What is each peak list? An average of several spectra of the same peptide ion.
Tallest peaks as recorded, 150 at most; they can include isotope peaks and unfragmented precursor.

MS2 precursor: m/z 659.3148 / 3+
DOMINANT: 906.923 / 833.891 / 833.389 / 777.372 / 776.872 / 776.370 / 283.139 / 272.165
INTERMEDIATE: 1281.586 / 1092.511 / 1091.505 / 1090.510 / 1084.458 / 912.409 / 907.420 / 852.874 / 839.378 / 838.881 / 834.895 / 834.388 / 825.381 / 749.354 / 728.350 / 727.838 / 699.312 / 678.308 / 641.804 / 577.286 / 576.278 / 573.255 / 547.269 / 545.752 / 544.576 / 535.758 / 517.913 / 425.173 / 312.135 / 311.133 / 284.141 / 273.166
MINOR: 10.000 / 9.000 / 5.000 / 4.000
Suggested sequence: YFNPVGAHPSGYLGEDPR [very strong]
Mods: none; Intensity explained: 85%
Assignments:
* 272.165 = y2
* 273.166 = y2 iso1
* 283.139 = a2
* 311.133 = b2
* 425.173 = b3
* 517.913 = y15+++
* 535.758 = b10++
* 545.752 = y10++
* 573.255 = y5
* 678.308 = b6
* 727.838 = y14++
* 728.350 = y14++ iso1
* 749.354 = b7
* 776.370 = y15++
* 776.872 = y15++ iso1
* 777.372 = y15++ iso2
* 833.389 = y16++
* 833.891 = y16++ iso1
* 834.388 = y16++ iso2
* 834.895 = y16++ iso3
* 852.874 = b16++
* 906.923 = y17++
* 907.420 = y17++ iso1
* 1090.510 = y10
* 1091.505 = y10 iso1
* 1092.511 = y10 iso2
* 1281.586 = y12-NH3

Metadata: The biological source of the sample is Zea mays. Fragmentation = CID.